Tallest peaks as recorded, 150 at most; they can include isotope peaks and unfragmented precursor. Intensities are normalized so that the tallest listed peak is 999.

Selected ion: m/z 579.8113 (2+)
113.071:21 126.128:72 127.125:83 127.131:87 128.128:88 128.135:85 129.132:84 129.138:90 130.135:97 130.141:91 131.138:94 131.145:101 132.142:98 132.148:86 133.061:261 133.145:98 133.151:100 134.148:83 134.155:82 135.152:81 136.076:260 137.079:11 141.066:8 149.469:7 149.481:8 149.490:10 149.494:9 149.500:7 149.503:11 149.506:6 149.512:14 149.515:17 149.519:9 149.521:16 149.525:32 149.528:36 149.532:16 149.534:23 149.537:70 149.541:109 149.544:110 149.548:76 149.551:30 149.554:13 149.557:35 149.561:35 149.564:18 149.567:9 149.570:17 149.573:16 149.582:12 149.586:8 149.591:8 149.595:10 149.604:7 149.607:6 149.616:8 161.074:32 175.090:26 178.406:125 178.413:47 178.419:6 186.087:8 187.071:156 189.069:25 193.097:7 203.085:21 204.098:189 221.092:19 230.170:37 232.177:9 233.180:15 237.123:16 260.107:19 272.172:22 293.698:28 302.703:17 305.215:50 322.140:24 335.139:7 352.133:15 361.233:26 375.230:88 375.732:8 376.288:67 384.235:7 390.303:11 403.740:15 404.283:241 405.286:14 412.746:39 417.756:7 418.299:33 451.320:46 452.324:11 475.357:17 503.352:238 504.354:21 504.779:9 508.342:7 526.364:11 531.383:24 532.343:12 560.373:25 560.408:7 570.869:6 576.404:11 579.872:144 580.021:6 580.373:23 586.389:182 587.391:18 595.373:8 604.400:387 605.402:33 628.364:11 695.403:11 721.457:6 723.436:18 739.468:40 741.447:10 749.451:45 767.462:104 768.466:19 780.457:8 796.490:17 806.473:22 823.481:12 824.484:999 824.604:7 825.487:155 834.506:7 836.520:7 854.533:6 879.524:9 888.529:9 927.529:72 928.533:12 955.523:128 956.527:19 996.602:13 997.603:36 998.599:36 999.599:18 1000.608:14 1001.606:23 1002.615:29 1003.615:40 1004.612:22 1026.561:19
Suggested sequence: [+304.2071]-VVTYGMAN
Estimated confidence: 0.99
Monoisotopic mass: 1157.6075 Da | Precursor mass error: +0.4 ppm | Share of listed intensity explained: 69% | Backbone bonds with an ion: 7 of 7 | From protein: Synaptic vesicle membrane protein VAT-1 homolog (VAT1, Q99536) | Neutral mass: 1157.608 Da | Order not fixed by the main ion series: none
Fragment annotation: 126.128: tag reporter, 127.125: tag reporter, 127.131: tag reporter, 128.128: tag reporter, 128.135: tag reporter, 129.132: tag reporter, 129.138: tag reporter, 130.135: tag reporter, 130.141: tag reporter, 131.138: tag reporter, 131.145: tag reporter, 132.142: tag reporter, 132.148: tag reporter, 133.145: tag reporter, 133.151: tag reporter, 134.148: tag reporter, 134.155: tag reporter, 135.152: tag reporter, 136.076: imm. Y, 137.079: imm. Y isotope, 161.074: internal GM-CO, 175.090: internal MA-CO, 186.087: y_2-H2O, 187.071: y_2-NH3, 189.069: internal GM, 193.097: internal YG-CO, 203.085: internal MA, 204.098: y_2, 221.092: internal YG, 260.107: internal GMA, 305.215: intact tag, 322.140: internal TYG, 335.139: y_3, 352.133: internal YGM, 376.288: a_1, 404.283: b_1, 405.286: b_1 isotope, 475.357: a_2, 503.352: b_2, 504.354: b_2 isotope, 576.404: a_3, 586.389: b_3-H2O, 587.391: b_3-H2O isotope, 604.400: b_3, 605.402: b_3 isotope, 739.468: a_4, 749.451: b_4-H2O, 767.462: b_4, 768.466: b_4 isotope, 796.490: a_5, 806.473: b_5-H2O, 824.484: b_5, 825.487: b_5 isotope, 927.529: a_6, 928.533: a_6 isotope, 955.523: b_6, 956.527: b_6 isotope, 1026.561: b_7

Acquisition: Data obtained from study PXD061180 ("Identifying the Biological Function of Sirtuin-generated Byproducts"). Sample from Homo sapiens. Proteolysis: trypsin. Measured on Orbitrap Fusion Lumos (HCD).